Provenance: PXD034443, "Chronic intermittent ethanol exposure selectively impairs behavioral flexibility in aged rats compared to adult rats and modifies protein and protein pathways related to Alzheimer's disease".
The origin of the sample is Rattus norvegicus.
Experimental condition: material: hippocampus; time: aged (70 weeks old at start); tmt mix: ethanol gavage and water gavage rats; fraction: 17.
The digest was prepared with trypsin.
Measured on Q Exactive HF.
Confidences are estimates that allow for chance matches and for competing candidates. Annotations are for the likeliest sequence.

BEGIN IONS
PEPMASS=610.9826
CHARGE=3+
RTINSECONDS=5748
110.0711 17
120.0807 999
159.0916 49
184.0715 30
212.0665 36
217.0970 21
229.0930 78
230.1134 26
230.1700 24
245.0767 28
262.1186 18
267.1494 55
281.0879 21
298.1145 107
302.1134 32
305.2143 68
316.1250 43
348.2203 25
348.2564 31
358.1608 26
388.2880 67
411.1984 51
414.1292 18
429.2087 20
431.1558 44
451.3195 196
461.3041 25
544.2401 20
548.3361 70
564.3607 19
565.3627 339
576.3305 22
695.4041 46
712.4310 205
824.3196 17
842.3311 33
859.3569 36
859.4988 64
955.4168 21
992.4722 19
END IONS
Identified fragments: 120.0807 (immonium F), 159.0916 (immonium W), 212.0665 (b2-NH3), 229.0930 (b2), 245.0767 (int DE), 262.1186 (int FN), 298.1145 (b3-H2O), 302.1134 (int WD), 305.2143 (intact tag), 316.1250 (b3), 358.1608 (int DEL), 411.1984 (b4-H2O), 429.2087 (b4), 431.1558 (int WDE), 451.3195 (y1), 544.2401 (int IWDE), 548.3361 (y2-NH3), 565.3627 (y2), 695.4041 (y3-NH3), 712.4310 (y3), 842.3311 (b7-NH3), 859.3569 (b7), 859.4988 (y4), 955.4168 (b8-NH3)
Best candidate: NNSIWDELFFNK[TMTpro] 99%
Chemical formula: C79[13C]7H124N18[15N]2O24; Calculated monoisotopic mass: 1829.9273 Da; Backbone bonds with an ion: 8 of 11; Protein match: Long-chain-fatty-acid--CoA ligase 6 (Acsl6, P33124); Residues: 408-419; Protein's organism: Rattus norvegicus; Order taken from the database: W5-E7